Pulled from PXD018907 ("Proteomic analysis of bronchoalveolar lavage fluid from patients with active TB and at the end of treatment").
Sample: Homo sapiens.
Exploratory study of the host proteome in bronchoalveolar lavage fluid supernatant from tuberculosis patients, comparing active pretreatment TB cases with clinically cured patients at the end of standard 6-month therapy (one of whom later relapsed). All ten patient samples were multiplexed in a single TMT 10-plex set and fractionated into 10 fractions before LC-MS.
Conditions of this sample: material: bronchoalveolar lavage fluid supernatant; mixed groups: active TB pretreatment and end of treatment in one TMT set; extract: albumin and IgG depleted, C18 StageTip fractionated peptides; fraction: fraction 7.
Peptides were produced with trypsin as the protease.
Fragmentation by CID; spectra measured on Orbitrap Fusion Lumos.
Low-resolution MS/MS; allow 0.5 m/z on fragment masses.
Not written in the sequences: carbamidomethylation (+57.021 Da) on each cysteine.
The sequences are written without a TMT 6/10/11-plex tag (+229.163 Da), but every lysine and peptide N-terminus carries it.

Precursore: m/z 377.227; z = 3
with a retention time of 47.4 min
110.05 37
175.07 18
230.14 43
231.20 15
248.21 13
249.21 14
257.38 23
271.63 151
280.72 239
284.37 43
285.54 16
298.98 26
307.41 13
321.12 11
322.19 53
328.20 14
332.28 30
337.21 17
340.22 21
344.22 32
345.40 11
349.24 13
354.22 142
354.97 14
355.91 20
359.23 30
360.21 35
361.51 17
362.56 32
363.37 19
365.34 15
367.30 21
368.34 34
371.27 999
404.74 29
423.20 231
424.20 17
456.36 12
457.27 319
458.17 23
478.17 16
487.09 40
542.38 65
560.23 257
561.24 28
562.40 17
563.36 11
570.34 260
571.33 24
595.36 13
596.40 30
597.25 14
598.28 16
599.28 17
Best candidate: NLIHTFR
Confidence: 99%
Close rivals: none
Modified residues: only the fixed ones | Formula: C49[13C]4H85N14[15N]O12 | Cleavages seen: 5 of 6 | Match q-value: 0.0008 | From protein: Actin-related protein 2/3 complex subunit 2 (ARPC2, O15144) | Protein's organism: Homo sapiens | Measured neutral mass: 1128.659 Da | Termini: one end was not made by the enzyme | Order taken from the database: F6-R7
Annotated peaks:
110.05	immonium H
271.63	y4-H2O²⁺
280.72	y4²⁺
322.19	y2
344.22	b1
354.22	b4²⁺
371.27	prec-H2O³⁺
404.74	b5²⁺
423.20	y3
424.20	y3 M+1
457.27	b2
458.17	b2 M+1
542.38	a3
560.23	y4
561.24	y4 M+1
570.34	b3
571.33	b3 M+1